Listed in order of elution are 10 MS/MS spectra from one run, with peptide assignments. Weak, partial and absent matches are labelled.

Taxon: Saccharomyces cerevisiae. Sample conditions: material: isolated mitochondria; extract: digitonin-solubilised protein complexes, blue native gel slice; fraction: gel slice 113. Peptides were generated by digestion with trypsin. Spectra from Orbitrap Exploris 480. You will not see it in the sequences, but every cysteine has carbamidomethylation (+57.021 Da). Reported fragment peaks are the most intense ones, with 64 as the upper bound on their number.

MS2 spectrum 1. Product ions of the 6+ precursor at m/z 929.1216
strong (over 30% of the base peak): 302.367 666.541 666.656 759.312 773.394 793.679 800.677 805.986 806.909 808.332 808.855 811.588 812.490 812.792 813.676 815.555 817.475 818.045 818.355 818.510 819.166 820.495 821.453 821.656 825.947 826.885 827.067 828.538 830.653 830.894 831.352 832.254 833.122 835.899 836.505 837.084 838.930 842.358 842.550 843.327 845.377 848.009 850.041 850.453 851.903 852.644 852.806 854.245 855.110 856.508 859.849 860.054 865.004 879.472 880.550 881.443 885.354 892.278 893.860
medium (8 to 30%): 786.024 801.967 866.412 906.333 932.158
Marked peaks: no assignments
Peptide candidates: no reliable match

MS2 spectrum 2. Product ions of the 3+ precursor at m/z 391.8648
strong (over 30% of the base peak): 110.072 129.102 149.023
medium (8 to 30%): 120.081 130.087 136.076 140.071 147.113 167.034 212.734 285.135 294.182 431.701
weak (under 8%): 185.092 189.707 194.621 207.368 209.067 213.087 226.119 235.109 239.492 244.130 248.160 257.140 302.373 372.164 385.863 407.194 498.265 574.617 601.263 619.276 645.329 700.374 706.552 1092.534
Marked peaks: no assignments
Peptide candidates: no reliable match

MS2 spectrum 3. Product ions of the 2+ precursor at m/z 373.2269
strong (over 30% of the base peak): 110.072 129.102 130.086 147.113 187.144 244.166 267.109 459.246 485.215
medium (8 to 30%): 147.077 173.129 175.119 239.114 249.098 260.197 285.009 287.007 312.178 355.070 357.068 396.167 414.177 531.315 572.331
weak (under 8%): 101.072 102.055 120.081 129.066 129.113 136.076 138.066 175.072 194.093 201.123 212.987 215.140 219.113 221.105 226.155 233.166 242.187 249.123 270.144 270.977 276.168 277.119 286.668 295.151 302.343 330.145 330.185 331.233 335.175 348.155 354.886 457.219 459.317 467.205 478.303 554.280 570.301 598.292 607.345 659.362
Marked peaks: no assignments
Peptide candidates: no peptide assigned

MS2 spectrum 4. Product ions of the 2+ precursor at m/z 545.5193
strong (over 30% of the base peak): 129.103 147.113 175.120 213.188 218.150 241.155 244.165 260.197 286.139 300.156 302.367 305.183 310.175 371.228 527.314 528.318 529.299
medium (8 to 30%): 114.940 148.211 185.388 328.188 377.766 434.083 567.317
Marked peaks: no assignments
Peptide candidates: no confident match

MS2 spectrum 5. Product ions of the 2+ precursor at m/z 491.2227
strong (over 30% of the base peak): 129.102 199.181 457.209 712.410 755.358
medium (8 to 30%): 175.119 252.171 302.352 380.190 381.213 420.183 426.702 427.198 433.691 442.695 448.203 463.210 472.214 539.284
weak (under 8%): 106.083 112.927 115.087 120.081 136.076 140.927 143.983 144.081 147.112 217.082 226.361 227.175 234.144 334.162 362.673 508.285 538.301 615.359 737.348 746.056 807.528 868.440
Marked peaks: no assignments
Peptide candidates: unidentified

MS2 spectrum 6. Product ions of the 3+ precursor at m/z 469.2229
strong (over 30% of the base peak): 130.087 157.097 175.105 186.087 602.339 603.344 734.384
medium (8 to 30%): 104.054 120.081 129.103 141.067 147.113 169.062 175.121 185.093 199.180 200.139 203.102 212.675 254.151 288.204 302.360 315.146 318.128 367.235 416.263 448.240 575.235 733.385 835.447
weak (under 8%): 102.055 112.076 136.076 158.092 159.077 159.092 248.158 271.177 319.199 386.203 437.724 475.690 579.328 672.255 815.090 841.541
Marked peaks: no assignments
Peptide candidates: no confident match

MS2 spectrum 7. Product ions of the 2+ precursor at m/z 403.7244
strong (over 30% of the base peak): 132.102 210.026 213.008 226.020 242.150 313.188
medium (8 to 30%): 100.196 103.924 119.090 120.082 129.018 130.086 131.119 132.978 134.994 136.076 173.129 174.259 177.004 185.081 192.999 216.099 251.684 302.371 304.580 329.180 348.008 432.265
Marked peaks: no assignments
Peptide candidates: no confident match

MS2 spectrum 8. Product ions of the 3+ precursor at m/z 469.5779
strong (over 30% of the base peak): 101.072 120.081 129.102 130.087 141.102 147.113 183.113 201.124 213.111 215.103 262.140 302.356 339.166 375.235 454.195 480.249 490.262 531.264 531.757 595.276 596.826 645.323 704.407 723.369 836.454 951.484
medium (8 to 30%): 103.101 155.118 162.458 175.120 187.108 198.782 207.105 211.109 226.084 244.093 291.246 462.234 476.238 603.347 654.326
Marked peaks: no assignments
Peptide candidates: not identified

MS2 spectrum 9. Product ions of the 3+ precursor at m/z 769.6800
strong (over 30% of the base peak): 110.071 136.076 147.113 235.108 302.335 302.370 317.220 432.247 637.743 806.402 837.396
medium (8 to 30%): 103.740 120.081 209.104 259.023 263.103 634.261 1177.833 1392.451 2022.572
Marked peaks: no assignments
Peptide candidates: not identified

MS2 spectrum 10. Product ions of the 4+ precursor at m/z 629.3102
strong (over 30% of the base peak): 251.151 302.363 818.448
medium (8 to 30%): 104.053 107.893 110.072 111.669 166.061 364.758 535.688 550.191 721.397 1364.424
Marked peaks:
| m/z | ion |
|---|---|
| 721.397 | y6 |
| 818.448 | y7 |
| 251.151 | b2 |
| 104.053 | imm(M) |
| 110.072 | imm(H) |
Peptide candidates:
* IHFDLLSHSGTGDANMPSLFQAR	low